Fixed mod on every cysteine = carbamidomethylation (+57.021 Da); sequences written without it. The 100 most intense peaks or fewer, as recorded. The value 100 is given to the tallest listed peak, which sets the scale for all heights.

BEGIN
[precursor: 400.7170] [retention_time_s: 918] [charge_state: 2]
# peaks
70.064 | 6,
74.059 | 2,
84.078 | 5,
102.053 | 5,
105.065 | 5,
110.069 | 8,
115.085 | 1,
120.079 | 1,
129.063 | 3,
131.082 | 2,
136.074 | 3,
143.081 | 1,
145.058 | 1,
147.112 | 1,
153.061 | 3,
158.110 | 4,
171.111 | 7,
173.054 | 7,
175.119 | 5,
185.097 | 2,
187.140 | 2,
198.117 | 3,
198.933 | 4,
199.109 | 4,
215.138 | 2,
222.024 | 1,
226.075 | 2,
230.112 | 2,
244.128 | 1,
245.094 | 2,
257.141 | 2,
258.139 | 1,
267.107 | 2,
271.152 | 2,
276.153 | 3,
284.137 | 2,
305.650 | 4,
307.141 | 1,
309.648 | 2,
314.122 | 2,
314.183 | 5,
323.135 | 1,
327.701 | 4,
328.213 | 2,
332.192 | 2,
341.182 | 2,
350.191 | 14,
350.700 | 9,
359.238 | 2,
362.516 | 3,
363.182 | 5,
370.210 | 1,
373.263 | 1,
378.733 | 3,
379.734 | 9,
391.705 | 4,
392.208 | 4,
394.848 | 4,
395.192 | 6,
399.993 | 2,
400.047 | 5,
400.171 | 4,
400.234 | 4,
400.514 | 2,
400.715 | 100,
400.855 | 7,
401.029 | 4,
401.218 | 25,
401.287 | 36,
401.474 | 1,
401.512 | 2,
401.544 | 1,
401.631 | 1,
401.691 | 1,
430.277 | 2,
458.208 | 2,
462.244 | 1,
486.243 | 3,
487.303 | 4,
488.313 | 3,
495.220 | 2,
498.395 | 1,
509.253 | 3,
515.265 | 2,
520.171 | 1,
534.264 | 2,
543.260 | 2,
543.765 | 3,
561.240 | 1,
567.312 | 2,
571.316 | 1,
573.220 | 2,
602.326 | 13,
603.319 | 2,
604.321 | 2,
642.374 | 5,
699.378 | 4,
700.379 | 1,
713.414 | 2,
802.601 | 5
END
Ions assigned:
* 175.119 = y1+
* 359.238 = y3+
* 430.277 = y4+
* 487.303 = y5+
* 602.326 = y6+
* 699.378 = y7+
* 350.191 = y7++
* 199.109 = b2+
* 341.182 = y7-H2O++
* 495.220 = b6-H2O+
* 74.059 = a1+
* 171.111 = a2+
* 391.705 = parent-H2O++
* 400.715 = parent++
* 70.064 = P immonium
* 392.208 = parent-H2O++ isotope
* 401.218 = parent++ isotope
* 700.379 = y7+ isotope
Best match: TPDGAALR 99%
Modified residues: none | Formula: C33H57N11O12 | Calculated monoisotopic mass: 799.4188 Da | Mass error: +0.8 ppm | Backbone bonds with an ion: 6 of 7 | Measured neutral mass: 799.419 Da | Order not shown by the fragments: A6-L7

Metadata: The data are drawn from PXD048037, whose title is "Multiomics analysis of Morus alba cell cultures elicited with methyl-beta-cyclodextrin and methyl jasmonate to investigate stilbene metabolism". Organism: Morus alba. Experimental condition: material: suspension culture cells; extract: total protein, phenol extraction, tryptic digest. Peptides were generated by digestion with trypsin. Which instrument and fragmentation? 6550 iFunnel Q-TOF LC/MS and CID.